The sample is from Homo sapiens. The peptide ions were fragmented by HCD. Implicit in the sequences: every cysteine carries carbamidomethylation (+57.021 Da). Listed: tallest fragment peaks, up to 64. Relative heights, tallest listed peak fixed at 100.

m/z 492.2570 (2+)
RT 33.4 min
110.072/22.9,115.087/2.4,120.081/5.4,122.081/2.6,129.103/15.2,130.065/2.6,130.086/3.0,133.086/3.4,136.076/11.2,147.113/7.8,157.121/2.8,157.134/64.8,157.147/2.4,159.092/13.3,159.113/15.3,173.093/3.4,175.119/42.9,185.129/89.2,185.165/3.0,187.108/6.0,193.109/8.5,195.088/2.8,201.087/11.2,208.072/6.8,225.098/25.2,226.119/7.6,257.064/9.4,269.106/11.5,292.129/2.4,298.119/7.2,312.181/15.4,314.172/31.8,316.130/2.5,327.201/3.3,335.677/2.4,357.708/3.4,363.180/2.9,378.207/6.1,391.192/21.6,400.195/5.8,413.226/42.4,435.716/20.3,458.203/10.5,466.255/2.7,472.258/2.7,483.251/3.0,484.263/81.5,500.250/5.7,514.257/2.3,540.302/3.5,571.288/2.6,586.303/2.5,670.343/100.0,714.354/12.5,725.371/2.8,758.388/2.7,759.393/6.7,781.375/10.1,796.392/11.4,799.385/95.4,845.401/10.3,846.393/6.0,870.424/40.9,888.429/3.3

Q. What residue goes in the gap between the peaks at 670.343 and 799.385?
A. The observed gap, 129.042, agrees with the residue mass of glutamate (E), 129.043.

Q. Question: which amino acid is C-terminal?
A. That is arginine (R).

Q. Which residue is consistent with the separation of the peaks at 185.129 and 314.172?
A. For a gap of 129.043, the match is glutamate (E), with residue mass 129.043.

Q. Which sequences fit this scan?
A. IAEWATHR, probability 0.99

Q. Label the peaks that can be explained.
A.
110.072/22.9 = immonium H,115.087/2.4 = ?,120.081/5.4 = ?,122.081/2.6 = ?,129.103/15.2 = ?,130.065/2.6 = ?,130.086/3.0 = ?,133.086/3.4 = ?,136.076/11.2 = ?,147.113/7.8 = ?,157.121/2.8 = ?,157.134/64.8 = a2,157.147/2.4 = ?,159.092/13.3 = immonium W,159.113/15.3 = ?,173.093/3.4 = internal AT,175.119/42.9 = y1,185.129/89.2 = b2,185.165/3.0 = ?,187.108/6.0 = ?,193.109/8.5 = ?,195.088/2.8 = ?,201.087/11.2 = internal AE,208.072/6.8 = ?,225.098/25.2 = ?,226.119/7.6 = ?,257.064/9.4 = ?,269.106/11.5 = ?,292.129/2.4 = ?,298.119/7.2 = internal EW-H2O,312.181/15.4 = y2,314.172/31.8 = b3,316.130/2.5 = internal EW,327.201/3.3 = ?,335.677/2.4 = y5 2+,357.708/3.4 = ?,363.180/2.9 = ?,378.207/6.1 = ?,391.192/21.6 = y6-H2O 2+,400.195/5.8 = y6 2+,413.226/42.4 = y3,435.716/20.3 = y7 2+,458.203/10.5 = internal AEWA,466.255/2.7 = y4-H2O,472.258/2.7 = a4,483.251/3.0 = prec-H2O 2+,484.263/81.5 = y4,500.250/5.7 = b4,514.257/2.3 = ?,540.302/3.5 = ?,571.288/2.6 = b5,586.303/2.5 = ?,670.343/100.0 = y5,714.354/12.5 = ?,725.371/2.8 = ?,758.388/2.7 = ?,759.393/6.7 = ?,781.375/10.1 = y6-H2O,796.392/11.4 = ?,799.385/95.4 = y6,845.401/10.3 = ?,846.393/6.0 = ?,870.424/40.9 = y7,888.429/3.3 = ?

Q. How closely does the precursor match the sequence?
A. theoretical_mz=492.2565; error=+1.0 ppm.

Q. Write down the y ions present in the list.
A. y1, y2, y3, y4, y5, y6 and y7.